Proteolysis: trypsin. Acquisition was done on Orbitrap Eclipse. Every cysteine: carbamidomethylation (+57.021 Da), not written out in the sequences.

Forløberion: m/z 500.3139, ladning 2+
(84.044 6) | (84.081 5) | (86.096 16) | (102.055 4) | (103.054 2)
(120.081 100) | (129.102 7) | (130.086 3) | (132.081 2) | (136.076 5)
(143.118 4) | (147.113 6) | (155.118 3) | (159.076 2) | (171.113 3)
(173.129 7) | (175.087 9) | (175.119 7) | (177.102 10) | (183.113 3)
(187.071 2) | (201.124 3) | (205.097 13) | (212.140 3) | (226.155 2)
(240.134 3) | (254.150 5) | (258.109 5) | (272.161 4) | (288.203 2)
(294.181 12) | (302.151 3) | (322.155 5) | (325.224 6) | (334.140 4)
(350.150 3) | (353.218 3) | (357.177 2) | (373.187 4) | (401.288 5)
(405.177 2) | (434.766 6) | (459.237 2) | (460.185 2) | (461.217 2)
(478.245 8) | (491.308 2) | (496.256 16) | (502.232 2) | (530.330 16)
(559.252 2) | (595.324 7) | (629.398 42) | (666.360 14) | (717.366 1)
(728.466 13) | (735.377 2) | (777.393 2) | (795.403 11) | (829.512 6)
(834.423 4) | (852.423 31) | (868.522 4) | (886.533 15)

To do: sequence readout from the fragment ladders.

The 2+ precursor ion, m/z 500.3139, has neutral mass 998.613 Da.

The y ions, taken from the C-terminus, build up from water plus a proton (19.018):
y1 175.119: +156.101 = R
y2 288.203: +113.084 = L/I
y3 401.288: +113.085 = L/I
y4 530.330: +129.042 = E
y5 629.398: +99.068 = V
y6 728.466: +99.068 = V
y7 829.512: +101.046 = T
y8 886.533: +57.021 = G
Beyond the last y ion, up to the whole peptide (MH+): 113.09 = L/I

b ladder, read from the N-terminal end, beginning with a proton (1.007):
b2 171.113: +170.106 = possibly A + V, or G + L/I (order not shown)
b3 272.161: +101.048 = T

Spectrum assigned to LGTVVELLR (calc. 998.612 Da). Caveat: nothing in these steps tells L from I.

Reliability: 99%
Peak annotations: y_5 (629.398) | imm L/I (86.096) | y_4 (530.330) | y_8 (886.533) | y_6 (728.466) | y_1 (175.119) | y_7 (829.512) | y_8-H2O^2 (434.766) | imm E-H2O (84.044) | b_3-H2O (254.150) | y_3 (401.288) | b_3 (272.161) | a_2 (143.118) | y_8-H2O (868.522) | imm E (102.055) | b_2 (171.113) | b_4-H2O (353.218) | y_2 (288.203) | precursor-H2O^2 (491.308)